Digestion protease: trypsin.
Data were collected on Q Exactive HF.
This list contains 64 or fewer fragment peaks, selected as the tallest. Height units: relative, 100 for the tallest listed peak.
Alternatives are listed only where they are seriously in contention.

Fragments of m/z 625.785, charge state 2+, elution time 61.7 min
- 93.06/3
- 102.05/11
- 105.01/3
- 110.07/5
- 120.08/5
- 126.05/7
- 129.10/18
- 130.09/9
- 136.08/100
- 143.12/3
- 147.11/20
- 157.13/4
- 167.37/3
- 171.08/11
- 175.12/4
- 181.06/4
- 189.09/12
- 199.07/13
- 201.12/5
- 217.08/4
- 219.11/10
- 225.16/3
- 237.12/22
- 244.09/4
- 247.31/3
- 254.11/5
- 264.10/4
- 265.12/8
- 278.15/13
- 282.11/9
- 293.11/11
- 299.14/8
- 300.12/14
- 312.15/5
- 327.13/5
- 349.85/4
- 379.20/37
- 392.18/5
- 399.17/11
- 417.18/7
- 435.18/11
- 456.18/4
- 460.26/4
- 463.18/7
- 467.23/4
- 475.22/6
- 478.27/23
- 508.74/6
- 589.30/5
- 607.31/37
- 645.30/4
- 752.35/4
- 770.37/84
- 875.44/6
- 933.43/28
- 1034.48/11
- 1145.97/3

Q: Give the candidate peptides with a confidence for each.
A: ESTYYEVTMK
ID confidence: 0.99
Alternative assignments: none

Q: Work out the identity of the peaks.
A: 147.11 (y1 +K); 278.15 (y2 +M); 379.20 (y3 +T); 478.27 (y4 +V); 607.31 (y5 +E); 770.37 (y6 +Y); 933.43 (y7 +Y); 467.23 (y7^2+); 1034.48 (y8 +T); 217.08 (b2 +ES); 129.10 (y1-18); 130.09 (y1-17); 460.26 (y4-18); 589.30 (y5-18); 508.74 (y8-18^2+); 199.07 (b2-18); 300.12 (b3-18); 463.18 (b4-18); 102.05 (a1); 189.09 (a2); 201.12 (internal VT); 237.12 (internal TY-28); 265.12 (internal TY); 293.11 (internal YE); 299.14 (internal YY-28); 327.13 (internal YY); 392.18 (internal YEV); 456.18 (internal YYE); 136.08 (immonium Y)

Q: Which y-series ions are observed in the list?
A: y1, y2, y3, y4, y5, y6, y7 and y8.